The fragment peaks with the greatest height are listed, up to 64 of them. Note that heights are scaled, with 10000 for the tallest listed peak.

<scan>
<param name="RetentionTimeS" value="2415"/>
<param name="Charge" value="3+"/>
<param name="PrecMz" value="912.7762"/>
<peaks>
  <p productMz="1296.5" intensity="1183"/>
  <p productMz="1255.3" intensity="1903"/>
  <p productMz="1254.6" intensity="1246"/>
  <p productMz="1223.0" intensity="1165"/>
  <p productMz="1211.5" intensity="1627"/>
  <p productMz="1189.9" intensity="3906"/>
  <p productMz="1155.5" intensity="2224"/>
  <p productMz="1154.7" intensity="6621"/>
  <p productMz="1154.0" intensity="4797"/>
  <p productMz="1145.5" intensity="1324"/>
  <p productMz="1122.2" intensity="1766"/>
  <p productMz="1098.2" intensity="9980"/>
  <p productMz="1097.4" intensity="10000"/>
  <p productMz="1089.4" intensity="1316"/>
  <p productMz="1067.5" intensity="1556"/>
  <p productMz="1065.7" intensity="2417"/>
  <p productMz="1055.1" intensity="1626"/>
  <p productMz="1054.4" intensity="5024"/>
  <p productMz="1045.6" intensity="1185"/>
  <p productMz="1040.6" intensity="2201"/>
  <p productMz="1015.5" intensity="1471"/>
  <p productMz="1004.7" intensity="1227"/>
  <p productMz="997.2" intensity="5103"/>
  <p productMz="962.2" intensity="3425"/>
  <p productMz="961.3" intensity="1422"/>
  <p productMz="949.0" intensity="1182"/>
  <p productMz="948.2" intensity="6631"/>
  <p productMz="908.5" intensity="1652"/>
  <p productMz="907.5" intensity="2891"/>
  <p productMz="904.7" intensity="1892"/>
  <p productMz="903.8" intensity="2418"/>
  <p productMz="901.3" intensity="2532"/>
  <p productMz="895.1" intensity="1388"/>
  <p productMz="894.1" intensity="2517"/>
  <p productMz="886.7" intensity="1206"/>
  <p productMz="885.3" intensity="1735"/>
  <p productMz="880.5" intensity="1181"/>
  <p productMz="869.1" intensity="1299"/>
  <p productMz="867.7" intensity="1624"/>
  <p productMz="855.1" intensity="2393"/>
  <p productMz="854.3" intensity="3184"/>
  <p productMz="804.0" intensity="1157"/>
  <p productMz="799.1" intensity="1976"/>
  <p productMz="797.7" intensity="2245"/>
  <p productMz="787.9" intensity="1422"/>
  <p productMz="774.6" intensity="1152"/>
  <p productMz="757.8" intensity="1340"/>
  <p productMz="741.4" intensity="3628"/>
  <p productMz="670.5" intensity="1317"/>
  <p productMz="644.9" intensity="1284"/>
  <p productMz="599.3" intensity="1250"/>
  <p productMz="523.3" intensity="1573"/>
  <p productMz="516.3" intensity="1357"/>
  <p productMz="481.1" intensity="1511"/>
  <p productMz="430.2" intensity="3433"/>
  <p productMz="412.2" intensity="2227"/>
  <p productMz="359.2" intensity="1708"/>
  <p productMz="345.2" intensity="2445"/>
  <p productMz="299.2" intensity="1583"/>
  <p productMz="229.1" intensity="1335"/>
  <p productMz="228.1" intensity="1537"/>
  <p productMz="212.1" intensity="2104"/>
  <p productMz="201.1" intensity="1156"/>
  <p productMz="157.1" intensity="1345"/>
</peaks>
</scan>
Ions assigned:
- 523.3: y4
- 741.4: y6
- 1040.6: y9
- 1254.6: y11
- 797.7: y15(2+)
- 854.3: y16(2+)
- 903.8: y17(2+)
- 961.3: y18(2+)
- 997.2: y19(2+)
- 1054.4: y20(2+)
- 1097.4: y21(2+)
- 1154.0: y22(2+)
- 1189.9: y23(2+)
- 201.1: b2
- 359.2: b4
- 430.2: b5
- 412.2: b5-18
ID: LSGTALSNADVNGD[Dehydrated]GQVDALDFATM[Oxidation]KK (confidence 80%)
Measured neutral mass: 2735.307 Da

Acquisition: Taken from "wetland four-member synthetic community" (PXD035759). Conditions of this sample: organism: Ruminiclostridium cellulolyticum + Desulfovibrio vulgaris + Methanospirillum hungatei + Methanosaeta concilii; strain: H10 + Hildenborough + JF-1 + GP6; material: cells (quad-culture cell pellet); medium: modified VM medium with 10 g/L cellulose. Digestion enzyme: trypsin. These are HCD spectra acquired on LTQ Orbitrap Elite. Fragment m/z values are accurate only to about 0.5.